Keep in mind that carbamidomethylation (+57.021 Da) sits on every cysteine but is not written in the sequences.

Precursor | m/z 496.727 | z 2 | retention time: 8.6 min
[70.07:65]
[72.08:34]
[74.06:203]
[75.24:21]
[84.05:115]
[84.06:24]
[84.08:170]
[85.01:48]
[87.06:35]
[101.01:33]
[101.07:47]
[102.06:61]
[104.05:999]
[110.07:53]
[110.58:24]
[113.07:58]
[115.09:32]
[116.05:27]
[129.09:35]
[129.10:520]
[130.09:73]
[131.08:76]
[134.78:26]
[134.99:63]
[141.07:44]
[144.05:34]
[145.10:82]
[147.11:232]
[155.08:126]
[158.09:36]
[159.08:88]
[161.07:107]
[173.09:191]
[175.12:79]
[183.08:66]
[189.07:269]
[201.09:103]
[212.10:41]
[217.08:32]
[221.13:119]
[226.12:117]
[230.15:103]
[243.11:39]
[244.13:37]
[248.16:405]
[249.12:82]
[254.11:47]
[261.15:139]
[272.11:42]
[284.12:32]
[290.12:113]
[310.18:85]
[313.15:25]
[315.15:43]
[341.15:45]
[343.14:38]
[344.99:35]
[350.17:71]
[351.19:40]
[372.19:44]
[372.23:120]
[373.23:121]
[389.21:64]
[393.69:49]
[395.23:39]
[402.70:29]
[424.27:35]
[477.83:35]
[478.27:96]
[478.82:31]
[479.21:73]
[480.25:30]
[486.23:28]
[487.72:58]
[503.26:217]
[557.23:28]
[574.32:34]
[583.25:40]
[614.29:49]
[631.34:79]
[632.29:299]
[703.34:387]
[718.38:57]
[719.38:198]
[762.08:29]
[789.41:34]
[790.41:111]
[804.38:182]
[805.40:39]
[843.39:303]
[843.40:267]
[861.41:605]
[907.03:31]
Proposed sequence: MGTAENQNK
Certainty: 0.99
PTMs: none | Calculated mass: 991.4393 Da | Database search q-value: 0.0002 | Stretches of unproven order: A4-E5
Fragment assignments: 74.06 [immonium T], 84.05 [immonium E-H2O], 84.08 [immonium K-NH3], 87.06 [immonium N], 101.07 [immonium Q], 102.06 [immonium E], 104.05 [immonium M], 129.10 [y1-H2O], 130.09 [y1-NH3], 131.08 [internal GT-CO], 141.07 [internal GT-H2O], 145.10 [internal TA-CO], 147.11 [y1], 155.08 [internal TA-H2O], 159.08 [internal GT], 161.07 [a2], 173.09 [internal TA], 183.08 [internal AE-H2O], 189.07 [b2], 201.09 [internal AE], 243.11 [internal NQ], 244.13 [y2-NH3], 261.15 [y2], 272.11 [b3-H2O], 290.12 [b3], 343.14 [b4-H2O], 372.19 [y3-NH3], 389.21 [y3], 393.69 [y7-H2O 2+], 402.70 [y7 2+], 486.23 [y4-NH3], 487.72 [prec-H2O 2+], 503.26 [y4], 614.29 [y5-H2O], 703.34 [y6], 804.38 [y7], 843.40 [y8-H2O], 861.41 [y8]

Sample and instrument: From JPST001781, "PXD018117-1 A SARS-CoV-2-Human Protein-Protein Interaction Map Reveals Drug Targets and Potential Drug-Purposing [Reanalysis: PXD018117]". Protein digestion was performed with trypsin. Mass spectrometer: Q Exactive Plus.